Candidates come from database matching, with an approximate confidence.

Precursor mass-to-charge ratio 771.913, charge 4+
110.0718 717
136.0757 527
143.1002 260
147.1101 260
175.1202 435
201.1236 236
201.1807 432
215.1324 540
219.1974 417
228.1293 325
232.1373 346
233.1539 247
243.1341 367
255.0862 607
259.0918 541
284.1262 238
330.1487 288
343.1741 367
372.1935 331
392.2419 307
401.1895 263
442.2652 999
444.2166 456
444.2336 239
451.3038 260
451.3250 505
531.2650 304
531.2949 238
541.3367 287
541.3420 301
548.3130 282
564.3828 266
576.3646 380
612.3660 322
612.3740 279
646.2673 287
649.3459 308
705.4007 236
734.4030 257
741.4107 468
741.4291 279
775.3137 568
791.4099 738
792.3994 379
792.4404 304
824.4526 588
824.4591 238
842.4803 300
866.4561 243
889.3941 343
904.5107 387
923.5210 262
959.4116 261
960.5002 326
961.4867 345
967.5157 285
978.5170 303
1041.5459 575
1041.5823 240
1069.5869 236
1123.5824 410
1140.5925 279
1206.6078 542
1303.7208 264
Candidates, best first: {"(itraq8)-HVAETLNIDLEELYVHIGWPLYR": 0.99}
Mods: an iTRAQ 8-plex tag on the N-terminus
Elemental formula: C137[13C]7H218N35[15N]O39
Calculated monoisotopic mass: 3083.6387 Da
Explained intensity: 34%
Neutral mass: 3083.623 Da
Residues whose order the peaks leave open: L6-N7, I8-D9, L10-V15, P20-Y22
Explained peaks:
y1 +R 175.1202
y4 +PLY 548.3130
y5 +W 734.4030
y6 +G 791.4099
y7 +I 904.5107
y8 +H 1041.5459
b1 +(itraq8)-H 442.2652
b2 +V 541.3420
b3 +A 612.3740
b4 +E 741.4107
b5 +T 842.4803
b7 +LN 1069.5869
b9^2 +ID 649.3459
y4-NH3 531.2949
y7-NH3^2 444.2336
y9-NH3 1123.5824
b5-H2O 824.4591
imm H 110.0718
imm Y 136.0757
Further peaks fit a co-eluting peptide: (itraq8)-SLAEGESVEFAIESDPDGR [z=3] - y2 232.1373, y4 444.2166, b3 576.3646, b4 705.4007, y7 775.3137, b9 1206.6078

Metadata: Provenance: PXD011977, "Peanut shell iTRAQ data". The specimen is from Arachis hypogaea. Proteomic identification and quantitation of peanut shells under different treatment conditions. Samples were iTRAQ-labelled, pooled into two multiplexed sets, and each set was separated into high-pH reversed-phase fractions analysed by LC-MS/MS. The proteins were cleaved with trypsin. Instrument: TripleTOF 5600.